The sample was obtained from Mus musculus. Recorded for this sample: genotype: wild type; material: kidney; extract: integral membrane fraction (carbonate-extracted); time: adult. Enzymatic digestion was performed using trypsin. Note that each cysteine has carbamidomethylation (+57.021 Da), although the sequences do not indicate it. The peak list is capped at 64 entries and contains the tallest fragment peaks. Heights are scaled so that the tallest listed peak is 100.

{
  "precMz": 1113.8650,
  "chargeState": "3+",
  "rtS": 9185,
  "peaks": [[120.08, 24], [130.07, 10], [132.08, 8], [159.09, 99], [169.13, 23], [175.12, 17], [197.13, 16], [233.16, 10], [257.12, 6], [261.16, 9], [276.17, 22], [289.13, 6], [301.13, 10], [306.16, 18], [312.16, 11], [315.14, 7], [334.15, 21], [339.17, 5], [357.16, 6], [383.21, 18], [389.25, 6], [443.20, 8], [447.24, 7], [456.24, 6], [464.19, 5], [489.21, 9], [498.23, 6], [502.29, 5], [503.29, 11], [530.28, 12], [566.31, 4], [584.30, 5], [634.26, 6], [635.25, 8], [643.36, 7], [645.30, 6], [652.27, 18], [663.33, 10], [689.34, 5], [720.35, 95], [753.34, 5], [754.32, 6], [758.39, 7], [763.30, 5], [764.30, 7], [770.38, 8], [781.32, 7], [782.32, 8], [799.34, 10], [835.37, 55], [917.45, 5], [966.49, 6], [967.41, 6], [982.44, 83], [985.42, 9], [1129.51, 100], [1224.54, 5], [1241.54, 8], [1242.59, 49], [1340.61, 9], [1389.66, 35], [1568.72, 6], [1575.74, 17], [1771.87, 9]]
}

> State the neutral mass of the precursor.
(m/z − 1.00728) × 3 = 3338.573 Da.

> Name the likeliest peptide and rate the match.
1. STWNYFWQQVLDPVWFLFFDGCNLTR: very strong

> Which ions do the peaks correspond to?
120.08,imm(F)
159.09,imm(W)
169.13,int. PV-CO
175.12,y1
197.13,int. PV
233.16,int. FL-CO
257.12,int. QQ
261.16,int. FL
276.17,y2
301.13,int. WN
306.16,int. FW-CO
312.16,int. DPV
315.14,int. WQ
334.15,int. FW
357.16,b3-H2O
383.21,int. PVW
389.25,y3
443.20,int. WQQ
447.24,int. WFL
456.24,int. QVLD
464.19,int. WNY
489.21,b4
498.23,int. DPVW
503.29,y4
530.28,int. PVWF
634.26,b5-H2O
635.25,b5-NH3
643.36,int. PVWFL
652.27,b5
663.33,y5
720.35,y6
781.32,b6-H2O
782.32,b6-NH3
799.34,b6
835.37,y7
967.41,b7-H2O
982.44,y8
985.42,b7
1129.51,y9
1241.54,b9
1242.59,y10
1340.61,b10
1389.66,y11
1568.72,b12
1575.74,y12
1771.87,y14

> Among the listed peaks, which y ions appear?
y1, y2, y3, y4, y5, y6, y7, y8, y9, y10, y11, y12 and y14.

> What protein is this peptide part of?
UbiE1 (Tmt1a, Q1XG79), residues 181 to 206.